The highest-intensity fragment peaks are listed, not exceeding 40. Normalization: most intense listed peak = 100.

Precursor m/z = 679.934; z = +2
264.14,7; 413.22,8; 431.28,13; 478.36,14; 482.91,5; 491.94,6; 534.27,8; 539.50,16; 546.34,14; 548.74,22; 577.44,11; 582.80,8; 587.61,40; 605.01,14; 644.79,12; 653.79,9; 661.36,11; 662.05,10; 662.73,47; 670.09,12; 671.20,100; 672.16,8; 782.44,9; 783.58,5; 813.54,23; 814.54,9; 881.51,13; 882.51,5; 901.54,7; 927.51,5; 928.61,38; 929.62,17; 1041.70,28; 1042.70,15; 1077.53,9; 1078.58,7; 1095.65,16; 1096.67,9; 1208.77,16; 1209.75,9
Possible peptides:
#1 ANK[+4.0251]LDHVVTIIK[+4.0251]	confident, 99%
Modified residues: a SILAC label on K3 and a SILAC label on K12; Formula: C61H99[2H]8N17O17; Calculated mass: 1357.8533 Da; Order not fixed by the main ion series: A1-N2, H6-V7
Ion assignments: 264.14 y2 | 413.22 b4-H2O | 431.28 b4 | 478.36 y4 | 482.91 b9-H2O 2+ | 491.94 b9 2+ | 546.34 b5 | 577.44 y5 | 587.61 y10 2+ | 605.01 b11 2+ | 671.20 parent-H2O 2+ | 782.44 b7 | 783.58 b7 M+1 | 813.54 y7 | 814.54 y7 M+1 | 881.51 b8 | 882.51 b8 M+1 | 928.61 y8 | 929.62 y8 M+1 | 1041.70 y9 | 1042.70 y9 M+1 | 1095.65 b10 | 1096.67 b10 M+1 | 1208.77 b11 | 1209.75 b11 M+1

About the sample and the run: Source species: Homo sapiens. Digestion was done with trypsin. MS/MS acquired on LTQ Orbitrap Elite. Fragment m/z values are accurate only to about 0.5.